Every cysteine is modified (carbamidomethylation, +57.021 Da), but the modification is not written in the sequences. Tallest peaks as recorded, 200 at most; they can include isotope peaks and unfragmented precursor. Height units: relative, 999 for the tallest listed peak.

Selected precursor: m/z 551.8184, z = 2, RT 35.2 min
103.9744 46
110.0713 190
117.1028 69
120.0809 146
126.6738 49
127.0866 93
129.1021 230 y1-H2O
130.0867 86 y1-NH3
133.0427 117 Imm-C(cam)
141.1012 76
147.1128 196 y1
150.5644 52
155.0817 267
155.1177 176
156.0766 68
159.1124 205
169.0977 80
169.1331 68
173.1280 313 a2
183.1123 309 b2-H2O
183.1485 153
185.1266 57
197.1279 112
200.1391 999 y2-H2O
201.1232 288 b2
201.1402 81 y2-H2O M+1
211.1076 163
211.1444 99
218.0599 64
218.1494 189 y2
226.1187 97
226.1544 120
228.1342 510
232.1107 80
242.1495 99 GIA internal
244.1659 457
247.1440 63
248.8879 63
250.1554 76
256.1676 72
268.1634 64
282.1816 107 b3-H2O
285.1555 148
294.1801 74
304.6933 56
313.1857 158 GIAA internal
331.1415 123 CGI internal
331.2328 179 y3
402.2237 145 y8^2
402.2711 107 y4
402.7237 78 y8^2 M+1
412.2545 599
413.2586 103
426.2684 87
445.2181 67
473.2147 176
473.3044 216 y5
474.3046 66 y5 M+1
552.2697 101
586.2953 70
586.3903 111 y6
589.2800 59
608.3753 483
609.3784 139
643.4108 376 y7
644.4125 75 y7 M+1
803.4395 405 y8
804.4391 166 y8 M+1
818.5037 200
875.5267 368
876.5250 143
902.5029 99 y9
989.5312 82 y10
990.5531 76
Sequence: LSVCGIAALAK
Confidence: confident, 99%
Error: +0.6 ppm | Bonds covered: 10 of 10 | Protein match: Phosphotransferase (DASC09_051840, A0AAV5QTM5) | Residues: 394-404 | Measured neutral mass: 1101.622 Da | Residues whose order the peaks leave open: none

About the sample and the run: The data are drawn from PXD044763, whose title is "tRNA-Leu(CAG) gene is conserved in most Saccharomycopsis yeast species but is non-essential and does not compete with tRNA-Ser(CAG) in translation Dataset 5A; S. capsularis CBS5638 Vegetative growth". The biological source of the sample is Saccharomycopsis capsularis. Sample details: strain: CBS5638; material: cells; time: 3 days (vegetative growth); medium: YPD agar. Protease: trypsin. These are HCD spectra acquired on Q Exactive.